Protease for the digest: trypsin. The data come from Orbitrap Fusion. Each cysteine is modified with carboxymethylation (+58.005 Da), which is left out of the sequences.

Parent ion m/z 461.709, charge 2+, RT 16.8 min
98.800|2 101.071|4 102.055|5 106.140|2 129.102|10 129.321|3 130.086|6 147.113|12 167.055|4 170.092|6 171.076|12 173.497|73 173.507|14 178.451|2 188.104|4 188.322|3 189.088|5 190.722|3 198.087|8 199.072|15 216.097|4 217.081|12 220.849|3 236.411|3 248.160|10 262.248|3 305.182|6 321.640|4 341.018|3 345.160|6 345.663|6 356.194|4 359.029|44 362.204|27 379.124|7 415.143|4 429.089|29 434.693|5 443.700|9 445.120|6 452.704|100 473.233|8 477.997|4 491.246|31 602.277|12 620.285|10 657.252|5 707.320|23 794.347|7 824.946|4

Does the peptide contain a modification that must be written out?
Modifications to report: none.

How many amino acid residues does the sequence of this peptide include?
Its length is 9 residues.

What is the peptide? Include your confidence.
* QSSEEGGTK, 0.99

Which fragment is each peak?
y_1 at 147.113; y_2 at 248.160; y_3 at 305.182; y_4 at 362.204; y_5 at 491.246; y_6 at 620.285; y_7 at 707.320; y_8 at 794.347; b_2 at 216.097; y_1-H2O at 129.102; y_1-NH3 at 130.086; y_5-H2O at 473.233; y_6-H2O at 602.277; y_7-H2O 2+ at 345.160; b_2-H2O at 198.087; b_2-NH3 at 199.072; b_4-NH3 at 415.143; b_7-H2O at 657.252; a_1 at 101.071; a_2 at 188.104; p-H2O 2+ at 452.704; int. SE-CO at 189.088; int. SE at 217.081; E immonium at 102.055

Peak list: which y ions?
y1, y2, y3, y4, y5, y6, y7 and y8.

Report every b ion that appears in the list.
b2.

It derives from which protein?
Myosin-4 (MYH4, Q9TV62), residues 628 to 636 (shared; other genes: 1).

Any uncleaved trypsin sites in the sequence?
Zero missed sites.